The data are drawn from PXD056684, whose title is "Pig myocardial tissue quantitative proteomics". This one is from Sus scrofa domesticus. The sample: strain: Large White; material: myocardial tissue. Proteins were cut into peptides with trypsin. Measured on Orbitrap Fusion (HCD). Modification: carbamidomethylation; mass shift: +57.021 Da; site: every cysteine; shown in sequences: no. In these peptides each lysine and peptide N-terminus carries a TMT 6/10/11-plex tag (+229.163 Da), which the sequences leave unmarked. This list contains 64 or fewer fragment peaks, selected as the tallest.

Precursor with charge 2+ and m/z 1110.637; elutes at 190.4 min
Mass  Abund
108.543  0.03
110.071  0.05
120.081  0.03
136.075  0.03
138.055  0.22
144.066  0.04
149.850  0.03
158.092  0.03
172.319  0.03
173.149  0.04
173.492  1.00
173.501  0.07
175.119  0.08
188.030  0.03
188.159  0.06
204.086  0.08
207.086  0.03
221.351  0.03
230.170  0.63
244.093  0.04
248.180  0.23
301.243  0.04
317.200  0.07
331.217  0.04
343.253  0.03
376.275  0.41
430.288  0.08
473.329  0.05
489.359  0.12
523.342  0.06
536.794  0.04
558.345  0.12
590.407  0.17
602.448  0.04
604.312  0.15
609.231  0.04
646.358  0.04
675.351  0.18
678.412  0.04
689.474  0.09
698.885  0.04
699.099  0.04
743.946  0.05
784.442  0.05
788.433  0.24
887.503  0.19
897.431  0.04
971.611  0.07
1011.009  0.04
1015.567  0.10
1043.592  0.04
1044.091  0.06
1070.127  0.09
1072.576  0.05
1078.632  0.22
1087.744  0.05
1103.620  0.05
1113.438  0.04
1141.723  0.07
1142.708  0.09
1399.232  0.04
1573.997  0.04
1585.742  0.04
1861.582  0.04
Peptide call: STGEALVQGLM(ox)GAAVTLK [0.99]
Modified residues: oxidation on M11 | Elemental formula: C91[13C]8H172N22[15N]2O30S | Calculated mass: 2219.2601 Da | Cleavages seen: 11 of 17 | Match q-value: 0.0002 | Residues whose order the peaks leave open: T2-E4, L10-A14
Marked peaks:
m/z 230.17: cleaved tag
m/z 317.20: b(1)+
m/z 376.28: y(1)+
m/z 489.36: y(2)+
m/z 590.41: y(3)+
m/z 604.31: b(4)+
m/z 675.35: b(5)+
m/z 689.47: y(4)+
m/z 788.43: b(6)+
m/z 887.50: b(7)+
m/z 971.61: y(8)-CH4SO+
m/z 1015.57: b(8)+
m/z 1072.58: b(9)+
m/z 1078.63: prec-CH4SO++